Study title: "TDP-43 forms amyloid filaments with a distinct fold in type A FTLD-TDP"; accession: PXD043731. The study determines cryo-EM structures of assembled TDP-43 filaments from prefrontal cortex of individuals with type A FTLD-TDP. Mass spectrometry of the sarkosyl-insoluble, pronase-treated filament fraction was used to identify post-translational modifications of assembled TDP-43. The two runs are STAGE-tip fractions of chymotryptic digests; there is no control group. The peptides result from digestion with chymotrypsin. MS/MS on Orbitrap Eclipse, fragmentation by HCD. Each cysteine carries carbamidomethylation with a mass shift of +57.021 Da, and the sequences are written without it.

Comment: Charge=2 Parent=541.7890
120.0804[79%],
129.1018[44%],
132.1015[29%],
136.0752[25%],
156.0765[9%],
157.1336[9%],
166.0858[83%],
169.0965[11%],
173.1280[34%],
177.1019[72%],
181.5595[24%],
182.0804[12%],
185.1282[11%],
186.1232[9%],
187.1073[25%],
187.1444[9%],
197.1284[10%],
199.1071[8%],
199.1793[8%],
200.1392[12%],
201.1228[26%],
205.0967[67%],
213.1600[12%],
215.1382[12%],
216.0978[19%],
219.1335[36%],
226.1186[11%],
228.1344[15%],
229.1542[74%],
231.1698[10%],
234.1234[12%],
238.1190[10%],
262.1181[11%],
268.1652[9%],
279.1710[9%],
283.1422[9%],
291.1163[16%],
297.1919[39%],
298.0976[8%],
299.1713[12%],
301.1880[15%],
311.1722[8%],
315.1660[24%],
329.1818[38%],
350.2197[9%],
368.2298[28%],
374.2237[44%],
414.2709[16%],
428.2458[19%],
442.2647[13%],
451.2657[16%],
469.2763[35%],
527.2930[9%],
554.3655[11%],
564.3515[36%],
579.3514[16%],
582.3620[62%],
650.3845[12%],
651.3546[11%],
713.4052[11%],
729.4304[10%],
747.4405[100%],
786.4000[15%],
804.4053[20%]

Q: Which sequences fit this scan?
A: GFMPAKATIF, very strong

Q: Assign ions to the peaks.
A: 120.0804: immonium F, 166.0858: y1, 177.1019: a2, 205.0967: b2, 279.1710: y2, 297.1919: int PAK, 301.1880: int KAT, 368.2298: int PAKA, 374.2237: y7(2+), 414.2709: int KATI, 469.2763: int PAKAT, 579.3514: y5, 582.3620: int PAKATI, 650.3845: y6, 729.4304: y7-H2O, 747.4405: y7, 786.4000: b8-H2O, 804.4053: b8

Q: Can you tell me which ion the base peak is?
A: m/z: 747.4405 | Ion: y7 | Description: the last 7 residues (PAKATIF), charge 1+

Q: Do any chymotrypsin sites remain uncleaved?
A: Uncut after F2; total 1.

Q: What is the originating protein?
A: Eukaryotic translation initiation factor 2A (EIF2A, Q9BY44), residues 293 to 302.